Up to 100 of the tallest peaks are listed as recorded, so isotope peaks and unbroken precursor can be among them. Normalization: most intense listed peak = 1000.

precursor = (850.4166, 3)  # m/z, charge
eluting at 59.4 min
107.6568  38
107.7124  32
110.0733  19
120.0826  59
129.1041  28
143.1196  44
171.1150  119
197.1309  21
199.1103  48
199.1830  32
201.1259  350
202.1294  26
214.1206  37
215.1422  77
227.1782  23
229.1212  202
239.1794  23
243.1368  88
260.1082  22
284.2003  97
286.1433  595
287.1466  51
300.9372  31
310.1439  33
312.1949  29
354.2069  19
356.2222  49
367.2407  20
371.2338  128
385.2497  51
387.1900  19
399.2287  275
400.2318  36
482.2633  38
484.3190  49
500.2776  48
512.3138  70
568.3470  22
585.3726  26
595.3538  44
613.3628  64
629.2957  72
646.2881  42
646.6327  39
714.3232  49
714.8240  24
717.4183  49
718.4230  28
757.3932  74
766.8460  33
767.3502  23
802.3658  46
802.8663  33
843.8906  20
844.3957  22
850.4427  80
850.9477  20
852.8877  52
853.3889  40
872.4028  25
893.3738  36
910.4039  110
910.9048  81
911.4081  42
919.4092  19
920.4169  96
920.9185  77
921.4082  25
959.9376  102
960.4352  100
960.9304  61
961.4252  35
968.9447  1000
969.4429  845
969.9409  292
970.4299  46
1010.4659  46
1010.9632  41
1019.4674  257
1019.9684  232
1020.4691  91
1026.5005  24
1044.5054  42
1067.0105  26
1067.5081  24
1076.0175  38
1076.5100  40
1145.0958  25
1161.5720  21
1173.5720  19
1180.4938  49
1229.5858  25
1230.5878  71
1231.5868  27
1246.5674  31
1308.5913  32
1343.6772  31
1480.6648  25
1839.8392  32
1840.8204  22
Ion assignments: 110.0733 is imm. H | 120.0826 is imm. F | 143.1196 is int. IG-CO | 171.1150 is int. IG | 197.1309 is int. LT-H2O | 199.1103 is int. TP | 199.1830 is int. LL-CO | 201.1259 is a_2 | 202.1294 is a_2 isotope | 215.1422 is int. LT | 227.1782 is int. LL | 229.1212 is b_2 | 284.2003 is int. IGL | 286.1433 is b_3 | 287.1466 is b_3 isotope | 310.1439 is int. PPD | 312.1949 is int. LTP | 371.2338 is a_4 | 385.2497 is int. GLLT | 387.1900 is y_4-H2O | 399.2287 is b_4 | 400.2318 is b_4 isotope | 484.3190 is a_5 | 512.3138 is b_5 | 595.3538 is b_6-H2O | 613.3628 is b_6 | 629.2957 is y_6 | 757.3932 is y_7 | 920.4169 is y_17 2+ | 920.9185 is y_17 2+ isotope | 959.9376 is y_18-H2O 2+ | 960.4352 is y_18-H2O 2+ isotope | 960.9304 is y_18-H2O 2+ 2nd isotope | 961.4252 is y_18-H2O 2+ 3rd isotope | 968.9447 is y_18 2+ | 969.4429 is y_18 2+ isotope | 969.9409 is y_18 2+ 2nd isotope | 1010.4659 is y_19-H2O 2+ | 1010.9632 is y_19-H2O 2+ isotope | 1019.4674 is y_19 2+ | 1019.9684 is y_19 2+ isotope | 1020.4691 is y_19 2+ 2nd isotope | 1026.5005 is y_10-H2O | 1044.5054 is y_10 | 1067.0105 is y_20-H2O 2+ | 1067.5081 is y_20-H2O 2+ isotope | 1076.0175 is y_20 2+ | 1076.5100 is y_20 2+ isotope | 1246.5674 is y_12 | 1480.6648 is y_14 | 1839.8392 is y_17
Proposed peptide: DIGLLTPPDFSFSDTADKHSATDV (firm, 99%)
Modifications: none | Calculated mass: 2548.1969 Da | Mass error: +12.2 ppm | Intensity explained: 77% | Backbone bonds with an ion: 11 of 23 | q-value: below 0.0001 | Precursor neutral mass: 2548.228 Da

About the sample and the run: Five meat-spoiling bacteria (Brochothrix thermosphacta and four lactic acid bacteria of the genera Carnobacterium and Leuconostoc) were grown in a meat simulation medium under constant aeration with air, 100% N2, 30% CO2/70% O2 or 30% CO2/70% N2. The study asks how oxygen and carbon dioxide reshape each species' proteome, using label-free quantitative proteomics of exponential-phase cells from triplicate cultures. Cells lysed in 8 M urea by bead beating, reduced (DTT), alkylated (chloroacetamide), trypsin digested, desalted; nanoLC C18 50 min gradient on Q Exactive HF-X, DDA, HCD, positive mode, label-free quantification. Conditions of this sample: material: bacterial cells; medium: meat simulation medium; time: exponential growth phase. Proteins were subjected to digestion with trypsin. Instrument: Q Exactive HF-X, HCD.